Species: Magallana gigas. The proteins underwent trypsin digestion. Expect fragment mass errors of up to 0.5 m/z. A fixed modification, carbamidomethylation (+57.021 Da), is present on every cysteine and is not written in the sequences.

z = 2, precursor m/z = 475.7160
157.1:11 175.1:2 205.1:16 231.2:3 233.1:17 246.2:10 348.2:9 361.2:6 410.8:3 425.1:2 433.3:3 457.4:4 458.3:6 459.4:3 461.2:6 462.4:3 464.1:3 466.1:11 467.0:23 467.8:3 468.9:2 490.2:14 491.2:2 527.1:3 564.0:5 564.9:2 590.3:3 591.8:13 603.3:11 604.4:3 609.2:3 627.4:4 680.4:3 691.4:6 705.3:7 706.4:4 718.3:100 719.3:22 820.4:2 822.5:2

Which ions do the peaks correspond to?
175.1 = y1 +R, 246.2 = y2 +A, 361.2 = y3 +D, 490.2 = y4 +E, 603.3 = y5 +L, 718.3 = y6 +D, 233.1 = b2 +TM, 348.2 = b3 +D, 461.2 = b4 +L, 590.3 = b5 +E, 705.3 = b6 +D, 157.1 = y1-H2O, 205.1 = a2, 467.0 = precursor-H2O++, 462.4 = b4 M+1, 491.2 = y4 M+1, 604.4 = y5 M+1, 706.4 = b6 M+1, 719.3 = y6 M+1

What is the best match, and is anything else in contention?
{"TMDLEDAR": "99%"}

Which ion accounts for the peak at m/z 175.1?
The peak at m/z 175.1 is assigned to y1, which represents the last residue (R), charge 1+.

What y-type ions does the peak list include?
y1, y2, y3, y4, y5 and y6.

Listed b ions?
b2, b3, b4, b5 and b6.

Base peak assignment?
m/z 718.3 is identified as y6, representing the last 6 residues (DLEDAR), charge 1+.